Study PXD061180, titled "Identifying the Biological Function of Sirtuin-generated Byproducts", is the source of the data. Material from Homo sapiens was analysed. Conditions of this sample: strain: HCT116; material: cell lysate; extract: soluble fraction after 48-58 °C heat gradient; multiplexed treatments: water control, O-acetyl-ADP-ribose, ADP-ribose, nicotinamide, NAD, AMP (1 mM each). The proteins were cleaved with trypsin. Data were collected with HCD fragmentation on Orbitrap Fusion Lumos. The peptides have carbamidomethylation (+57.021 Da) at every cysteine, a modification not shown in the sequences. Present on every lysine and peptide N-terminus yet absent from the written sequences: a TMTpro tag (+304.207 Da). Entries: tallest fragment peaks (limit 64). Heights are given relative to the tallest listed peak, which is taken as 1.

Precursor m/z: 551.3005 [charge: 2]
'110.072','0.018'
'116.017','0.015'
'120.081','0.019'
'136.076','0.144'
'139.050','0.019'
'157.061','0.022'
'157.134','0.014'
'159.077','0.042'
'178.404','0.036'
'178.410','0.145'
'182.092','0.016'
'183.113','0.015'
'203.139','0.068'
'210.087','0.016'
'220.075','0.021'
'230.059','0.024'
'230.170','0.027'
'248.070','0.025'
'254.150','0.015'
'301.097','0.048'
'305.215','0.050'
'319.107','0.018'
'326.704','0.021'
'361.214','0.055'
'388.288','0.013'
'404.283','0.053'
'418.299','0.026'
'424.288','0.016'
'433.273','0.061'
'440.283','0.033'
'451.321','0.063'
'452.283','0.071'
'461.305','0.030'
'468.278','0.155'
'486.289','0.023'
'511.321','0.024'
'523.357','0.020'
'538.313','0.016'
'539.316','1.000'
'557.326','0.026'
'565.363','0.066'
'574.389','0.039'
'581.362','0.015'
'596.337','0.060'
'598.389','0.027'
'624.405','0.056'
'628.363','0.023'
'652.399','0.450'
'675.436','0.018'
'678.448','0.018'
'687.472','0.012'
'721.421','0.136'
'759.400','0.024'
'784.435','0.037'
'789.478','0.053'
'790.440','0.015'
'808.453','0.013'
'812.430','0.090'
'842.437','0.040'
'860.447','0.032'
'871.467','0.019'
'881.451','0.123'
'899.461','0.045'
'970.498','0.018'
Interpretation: YAICSAL
Certainty: 95%
Monoisotopic mass: 1100.5861 Da
Explained intensity: 63%
Neutral mass: 1100.586 Da
Peak labels:
'110.072','0.018' [n/a]
'116.017','0.015' [n/a]
'120.081','0.019' [n/a]
'136.076','0.144' [immonium Y]
'139.050','0.019' [n/a]
'157.061','0.022' [n/a]
'157.134','0.014' [n/a]
'159.077','0.042' [internal SA]
'178.404','0.036' [n/a]
'178.410','0.145' [n/a]
'182.092','0.016' [n/a]
'183.113','0.015' [n/a]
'203.139','0.068' [y2]
'210.087','0.016' [n/a]
'220.075','0.021' [internal CS-CO]
'230.059','0.024' [internal CS-H2O]
'230.170','0.027' [n/a]
'248.070','0.025' [internal CS]
'254.150','0.015' [n/a]
'301.097','0.048' [internal CSA-H2O]
'305.215','0.050' [cleaved tag]
'319.107','0.018' [internal CSA]
'326.704','0.021' [n/a]
'361.214','0.055' [n/a]
'388.288','0.013' [n/a]
'404.283','0.053' [n/a]
'418.299','0.026' [n/a]
'424.288','0.016' [n/a]
'433.273','0.061' [n/a]
'440.283','0.033' [a1]
'451.321','0.063' [n/a]
'452.283','0.071' [n/a]
'461.305','0.030' [n/a]
'468.278','0.155' [b1]
'486.289','0.023' [n/a]
'511.321','0.024' [a2]
'523.357','0.020' [n/a]
'538.313','0.016' [n/a]
'539.316','1.000' [b2]
'557.326','0.026' [n/a]
'565.363','0.066' [n/a]
'574.389','0.039' [n/a]
'581.362','0.015' [n/a]
'596.337','0.060' [n/a]
'598.389','0.027' [n/a]
'624.405','0.056' [a3]
'628.363','0.023' [n/a]
'652.399','0.450' [b3]
'675.436','0.018' [n/a]
'678.448','0.018' [n/a]
'687.472','0.012' [n/a]
'721.421','0.136' [n/a]
'759.400','0.024' [n/a]
'784.435','0.037' [a4]
'789.478','0.053' [n/a]
'790.440','0.015' [n/a]
'808.453','0.013' [n/a]
'812.430','0.090' [b4]
'842.437','0.040' [n/a]
'860.447','0.032' [n/a]
'871.467','0.019' [a5]
'881.451','0.123' [b5-H2O]
'899.461','0.045' [b5]
'970.498','0.018' [b6]